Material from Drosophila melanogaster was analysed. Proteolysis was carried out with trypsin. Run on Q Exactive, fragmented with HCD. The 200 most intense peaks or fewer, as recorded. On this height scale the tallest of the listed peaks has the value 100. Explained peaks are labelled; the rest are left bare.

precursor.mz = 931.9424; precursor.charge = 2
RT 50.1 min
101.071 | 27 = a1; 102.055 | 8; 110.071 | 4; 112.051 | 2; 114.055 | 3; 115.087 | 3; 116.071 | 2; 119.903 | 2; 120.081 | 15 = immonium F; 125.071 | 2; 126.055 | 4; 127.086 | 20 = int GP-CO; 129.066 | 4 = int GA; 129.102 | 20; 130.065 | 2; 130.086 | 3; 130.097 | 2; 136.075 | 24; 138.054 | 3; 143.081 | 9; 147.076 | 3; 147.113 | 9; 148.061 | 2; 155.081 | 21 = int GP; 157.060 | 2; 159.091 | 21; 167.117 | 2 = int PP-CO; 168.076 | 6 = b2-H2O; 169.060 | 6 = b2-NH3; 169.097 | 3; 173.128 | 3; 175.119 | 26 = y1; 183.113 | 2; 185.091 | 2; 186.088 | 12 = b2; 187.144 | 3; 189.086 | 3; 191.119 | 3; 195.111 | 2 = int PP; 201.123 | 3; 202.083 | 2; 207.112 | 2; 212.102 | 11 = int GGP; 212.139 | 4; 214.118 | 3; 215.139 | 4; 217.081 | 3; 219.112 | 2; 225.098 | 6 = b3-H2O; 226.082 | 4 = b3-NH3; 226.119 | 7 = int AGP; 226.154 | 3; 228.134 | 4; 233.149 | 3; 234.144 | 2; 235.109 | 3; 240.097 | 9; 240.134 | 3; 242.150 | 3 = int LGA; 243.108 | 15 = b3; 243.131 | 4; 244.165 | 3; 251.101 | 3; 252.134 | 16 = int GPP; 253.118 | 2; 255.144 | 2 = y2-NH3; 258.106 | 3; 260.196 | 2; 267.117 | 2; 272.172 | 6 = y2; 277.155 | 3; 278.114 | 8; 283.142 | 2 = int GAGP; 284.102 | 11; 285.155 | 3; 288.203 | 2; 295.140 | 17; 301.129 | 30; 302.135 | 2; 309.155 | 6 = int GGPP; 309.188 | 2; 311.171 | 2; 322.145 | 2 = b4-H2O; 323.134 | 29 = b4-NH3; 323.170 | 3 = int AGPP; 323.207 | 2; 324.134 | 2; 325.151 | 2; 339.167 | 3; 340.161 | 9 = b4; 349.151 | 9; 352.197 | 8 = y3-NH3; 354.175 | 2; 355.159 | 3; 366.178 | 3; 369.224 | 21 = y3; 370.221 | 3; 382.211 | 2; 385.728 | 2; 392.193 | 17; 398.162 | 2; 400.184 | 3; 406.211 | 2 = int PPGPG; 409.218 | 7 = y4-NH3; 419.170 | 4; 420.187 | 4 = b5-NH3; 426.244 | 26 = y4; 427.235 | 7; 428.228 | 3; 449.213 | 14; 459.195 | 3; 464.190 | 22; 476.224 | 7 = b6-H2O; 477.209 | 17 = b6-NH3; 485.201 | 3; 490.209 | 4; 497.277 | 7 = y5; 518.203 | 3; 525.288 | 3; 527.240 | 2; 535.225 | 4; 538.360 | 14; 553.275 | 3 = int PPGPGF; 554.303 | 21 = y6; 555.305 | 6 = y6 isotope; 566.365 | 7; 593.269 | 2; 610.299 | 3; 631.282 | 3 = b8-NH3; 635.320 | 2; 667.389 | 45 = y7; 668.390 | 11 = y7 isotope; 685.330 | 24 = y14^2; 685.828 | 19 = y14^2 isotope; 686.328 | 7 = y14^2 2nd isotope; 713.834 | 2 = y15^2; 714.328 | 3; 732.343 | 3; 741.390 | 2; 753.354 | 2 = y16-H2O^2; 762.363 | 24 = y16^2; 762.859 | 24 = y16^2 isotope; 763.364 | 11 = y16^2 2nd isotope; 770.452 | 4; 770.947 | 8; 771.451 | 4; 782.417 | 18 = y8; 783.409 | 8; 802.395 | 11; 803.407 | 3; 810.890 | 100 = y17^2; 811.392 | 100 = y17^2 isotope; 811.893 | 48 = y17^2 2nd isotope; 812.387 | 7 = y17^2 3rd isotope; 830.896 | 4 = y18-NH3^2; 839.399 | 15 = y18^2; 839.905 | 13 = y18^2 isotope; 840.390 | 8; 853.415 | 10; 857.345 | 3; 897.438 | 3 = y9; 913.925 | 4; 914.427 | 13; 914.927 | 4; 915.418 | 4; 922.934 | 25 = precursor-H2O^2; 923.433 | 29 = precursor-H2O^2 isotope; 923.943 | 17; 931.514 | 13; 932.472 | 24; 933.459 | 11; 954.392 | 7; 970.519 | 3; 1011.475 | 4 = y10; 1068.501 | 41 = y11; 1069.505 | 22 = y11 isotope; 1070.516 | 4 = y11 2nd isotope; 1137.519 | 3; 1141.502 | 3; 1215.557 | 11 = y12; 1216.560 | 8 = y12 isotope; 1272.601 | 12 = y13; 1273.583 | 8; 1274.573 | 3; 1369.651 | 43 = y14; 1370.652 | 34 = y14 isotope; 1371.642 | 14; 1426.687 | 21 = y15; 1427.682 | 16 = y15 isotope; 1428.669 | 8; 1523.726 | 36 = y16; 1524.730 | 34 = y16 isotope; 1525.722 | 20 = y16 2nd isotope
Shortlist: {"QGGPPGPGFGNDDLGAGPPR": "confident"}
Monoisotopic mass: 1861.8707 Da
Mass error: -0.3 ppm
Neutral mass: 1861.870 Da
Order taken from the database: Q1-G2